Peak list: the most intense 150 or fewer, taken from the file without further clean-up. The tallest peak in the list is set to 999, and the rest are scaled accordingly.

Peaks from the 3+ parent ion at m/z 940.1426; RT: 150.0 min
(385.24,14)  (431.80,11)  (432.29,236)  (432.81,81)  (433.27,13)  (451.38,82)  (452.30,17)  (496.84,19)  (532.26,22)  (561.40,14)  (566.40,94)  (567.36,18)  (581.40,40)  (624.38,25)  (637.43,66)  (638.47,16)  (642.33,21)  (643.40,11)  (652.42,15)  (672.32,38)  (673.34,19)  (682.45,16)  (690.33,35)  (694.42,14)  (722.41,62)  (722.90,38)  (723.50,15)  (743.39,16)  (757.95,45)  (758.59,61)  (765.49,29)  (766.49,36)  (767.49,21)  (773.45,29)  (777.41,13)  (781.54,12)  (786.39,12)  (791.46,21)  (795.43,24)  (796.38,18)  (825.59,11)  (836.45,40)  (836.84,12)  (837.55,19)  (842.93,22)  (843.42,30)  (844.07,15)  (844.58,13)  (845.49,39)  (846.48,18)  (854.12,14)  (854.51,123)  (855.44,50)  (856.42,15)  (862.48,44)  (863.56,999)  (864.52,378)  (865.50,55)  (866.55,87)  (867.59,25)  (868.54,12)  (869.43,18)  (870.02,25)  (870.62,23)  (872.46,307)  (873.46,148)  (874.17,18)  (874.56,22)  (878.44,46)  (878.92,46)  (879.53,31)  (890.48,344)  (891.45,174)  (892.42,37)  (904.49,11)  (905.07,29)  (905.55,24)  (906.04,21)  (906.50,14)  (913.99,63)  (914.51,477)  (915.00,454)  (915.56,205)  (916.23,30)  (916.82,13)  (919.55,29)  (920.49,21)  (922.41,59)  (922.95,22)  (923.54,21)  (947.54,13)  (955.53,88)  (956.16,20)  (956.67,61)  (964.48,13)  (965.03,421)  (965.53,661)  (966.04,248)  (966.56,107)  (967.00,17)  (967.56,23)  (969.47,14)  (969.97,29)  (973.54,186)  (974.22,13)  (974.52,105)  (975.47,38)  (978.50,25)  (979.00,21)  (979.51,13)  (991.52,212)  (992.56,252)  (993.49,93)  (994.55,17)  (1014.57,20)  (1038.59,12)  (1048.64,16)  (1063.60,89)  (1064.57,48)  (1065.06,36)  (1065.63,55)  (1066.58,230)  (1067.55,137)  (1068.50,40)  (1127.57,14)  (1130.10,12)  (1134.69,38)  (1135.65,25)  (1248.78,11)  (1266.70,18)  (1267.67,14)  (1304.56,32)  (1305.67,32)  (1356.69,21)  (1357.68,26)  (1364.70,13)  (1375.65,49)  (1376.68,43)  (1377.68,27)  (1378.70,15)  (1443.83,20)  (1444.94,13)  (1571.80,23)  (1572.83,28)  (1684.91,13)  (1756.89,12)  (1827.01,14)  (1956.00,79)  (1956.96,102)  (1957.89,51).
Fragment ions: 432.29 (a5 or y5^2+), 451.38 (y1), 452.30 (y1 iso1), 566.40 (y2), 567.36 (y2 iso1), 624.38 (y9^2+), 637.43 (y3), 638.47 (y3 iso1), 672.32 (b7-H2O), 673.34 (b7-H2O iso1), 690.33 (b7), 722.41 (y11^2+), 757.95 (y12^2+), 766.49 (y4), 767.49 (y4 iso1), 773.45 (b8-H2O), 791.46 (b8), 842.93 (b17^2+), 845.49 (y5-H2O), 846.48 (y5-H2O iso1), 862.48 (a9), 863.56 (y5), 864.52 (y5 iso1), 872.46 (b9-H2O), 873.46 (b9-H2O iso1), 878.44 (b18^2+), 890.48 (b9), 891.45 (b9 iso1), 913.99 (b19^2+), 965.03 (y16^2+), 973.54 (b10-H2O), 978.50 (b20^2+), 991.52 (b10), 992.56 (y6), 993.49 (y6 iso1), 1014.57 (y17^2+), 1063.60 (y7), 1064.57 (y7 iso1), 1065.06 (y18^2+), 1134.69 (y8), 1135.65 (y8 iso1), 1304.56 (b13), 1305.67 (b13 iso1), 1357.68 (b14-H2O), 1375.65 (b14), 1376.68 (b14 iso1), 1443.83 (y11), 1444.94 (y11 iso1), 1571.80 (b16), 1572.83 (b16 iso1), 1684.91 (b17), 1956.00 (b20), 1956.96 (b20 iso1)
Peptide matches:
1. TETGATETVTPSEAPVLAAEPEADK(+304.21) (prob. 99%)
Modifications: a TMTpro tag on K25; Formula: C114[13C]7H197N27[15N]2O47; Calculated mass: 2817.4092 Da; Mass error: -1.2 ppm; Explained intensity: 52%; Bond coverage: 15 of 24; Source protein: Thioredoxin domain-containing protein 5 (TXNDC5, Q8NBS9); Measured neutral mass: 2817.406 Da

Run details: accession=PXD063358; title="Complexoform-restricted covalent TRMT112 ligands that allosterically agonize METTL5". The sample under study is from Homo sapiens. Chemical proteomic (activity-based protein profiling) study of bicyclopyrrolidine acrylamide stereoprobes to find proteins they engage stereoselectively in human cancer cells, leading to a TRMT112 ligand that acts only in the METTL5 complex. These runs are fractions of one TMT multiplex from protein-directed ABPP in Ramos cells pretreated with non-alkyne competitors or DMSO and then with stereomatched alkyne probes. Recorded for this sample: strain: Ramos; material: cells; extract: streptavidin enrichment of probe-labelled proteins (protein-directed ABPP); method: TMT multiplex, MS3, Orbitrap; multiplexed conditions: DMSO or competitors FWG-1A, FWG-1B, FWG-2A, FWG-2B (50 µM, 3 h) followed by alkyne probes FWG-3A, FWG-3B, FWG-4A, FWG-4B (10 µM, 1 h); fraction: 02. The digest was prepared with trypsin. Acquired with CID fragmentation. MS2 resolution: low (0.5 m/z tolerance).